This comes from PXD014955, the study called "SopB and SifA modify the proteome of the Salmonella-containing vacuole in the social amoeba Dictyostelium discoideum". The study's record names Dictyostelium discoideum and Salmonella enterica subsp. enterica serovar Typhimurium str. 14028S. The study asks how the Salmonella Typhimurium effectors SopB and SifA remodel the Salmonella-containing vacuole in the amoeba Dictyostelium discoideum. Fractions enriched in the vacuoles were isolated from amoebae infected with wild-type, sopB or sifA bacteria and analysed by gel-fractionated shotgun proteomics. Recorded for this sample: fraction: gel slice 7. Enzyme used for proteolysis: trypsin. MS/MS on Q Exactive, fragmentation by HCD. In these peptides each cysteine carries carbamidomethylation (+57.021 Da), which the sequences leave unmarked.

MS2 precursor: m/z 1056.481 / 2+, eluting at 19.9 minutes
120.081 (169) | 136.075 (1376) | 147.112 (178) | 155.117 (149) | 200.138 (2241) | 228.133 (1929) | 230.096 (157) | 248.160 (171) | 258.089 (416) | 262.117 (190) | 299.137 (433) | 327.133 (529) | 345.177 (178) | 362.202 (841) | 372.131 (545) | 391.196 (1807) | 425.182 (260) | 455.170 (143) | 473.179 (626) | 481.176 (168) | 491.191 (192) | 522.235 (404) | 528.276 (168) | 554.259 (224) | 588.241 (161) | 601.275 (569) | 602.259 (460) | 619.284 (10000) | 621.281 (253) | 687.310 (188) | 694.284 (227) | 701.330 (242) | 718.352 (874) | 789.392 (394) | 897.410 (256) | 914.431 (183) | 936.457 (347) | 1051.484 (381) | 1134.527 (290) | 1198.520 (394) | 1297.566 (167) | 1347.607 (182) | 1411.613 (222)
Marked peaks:
619.284  y5
200.138  a2
228.133  b2
391.196  b3
136.075  Imm-Y
718.352  y6
362.202  y3
473.179  internal-PCNT
601.275  y5-H2O
372.131  internal-PCN
327.133  internal-YY
602.259  y5-NH3
299.137  internal-YY-CO
258.089  internal-PC
522.235  y4
789.392  y7
1198.520  y10
1051.484  y9
936.457  y8
1134.527  y10-CH4SO
425.182  internal-YFN
897.410  b7-NH3
701.330  b5
554.259  b4
262.117  internal-FN
914.431  b7
147.112  y1
345.177  y3-NH3
248.160  y2
120.081  Imm-F
481.176  internal-M(+15.99)DFA
588.241  internal-YYFN
230.096  internal-PC-CO
Leading candidate: NIYYFNVM(+15.99)DFAVPCNTK
Est. probability: 99%
Next best: none
Elemental formula: C96H138N22O28S2
Theoretical neutral mass: 2110.9492 Da
Intensity explained: 94%
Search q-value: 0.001
Source protein: MRH domain-containing protein (DDB_G0286699, Q54LD2)
Protein positions: 54-70
Species: Dictyostelium discoideum
Order taken from the database: N1-I2, N6-V7